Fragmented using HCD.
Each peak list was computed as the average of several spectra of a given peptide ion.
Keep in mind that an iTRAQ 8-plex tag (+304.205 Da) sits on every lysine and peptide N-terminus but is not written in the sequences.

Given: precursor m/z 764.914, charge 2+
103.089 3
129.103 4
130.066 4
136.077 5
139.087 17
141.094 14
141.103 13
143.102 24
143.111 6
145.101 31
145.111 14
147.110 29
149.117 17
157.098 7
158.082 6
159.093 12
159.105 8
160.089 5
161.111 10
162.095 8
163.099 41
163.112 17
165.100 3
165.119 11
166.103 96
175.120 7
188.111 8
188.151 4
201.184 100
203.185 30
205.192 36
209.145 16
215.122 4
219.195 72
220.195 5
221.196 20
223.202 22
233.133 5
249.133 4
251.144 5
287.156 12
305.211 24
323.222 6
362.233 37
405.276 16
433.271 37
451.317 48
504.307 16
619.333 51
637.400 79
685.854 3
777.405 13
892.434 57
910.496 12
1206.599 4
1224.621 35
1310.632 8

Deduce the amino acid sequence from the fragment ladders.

With m/z 764.914 and charge 2+, the precursor has a neutral mass of 1527.813 Da.

From a start of water plus a proton (19.018), the y ions read from the C-terminal end:
y1 451.317: +432.299 = K(+304.21)
y2 637.400: +186.083 = W
y? 910.496: +273.096 = possibly S + W (order not shown)
From: last y ion; to: whole peptide (MH+); difference: 618.32 = possibly Q + W, after taking off the terminal +304.21 (order not shown)

b ions, from the N-terminus, starting at a proton (1.007):
b1 362.233: +361.226 = G with the terminal +304.21
b2 433.271: +71.038 = A
b3 504.307: +71.036 = A
b4 619.333: +115.026 = D
b6 777.405: +158.072 = possibly A + S, or G + T (order not shown)
b7 892.434: +115.029 = a mass that would fit D
Interval from the last b ion to the full peptide (MH+ less H2O): 618.38 = possibly K(+304.21) + W (order not shown)

Putting the steps together: GAAD<gap 158.072><gap 115.029>WK. This is not a full sequence.

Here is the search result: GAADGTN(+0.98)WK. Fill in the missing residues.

158.072 Da is GT, whose residues add up to 158.069.
115.029 Da is N(+0.98), whose residues add up to 115.027.
Peptide mass: 1527.814 Da (calculated).

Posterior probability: 0.99
Peak annotations:
imm. W: 159.093
intact tag: 305.211
b1: 362.233
a2: 405.276
b2: 433.271
y1: 451.317
b3: 504.307
b4: 619.333
y2: 637.400
b6: 777.405
b7: 892.434
y5: 910.496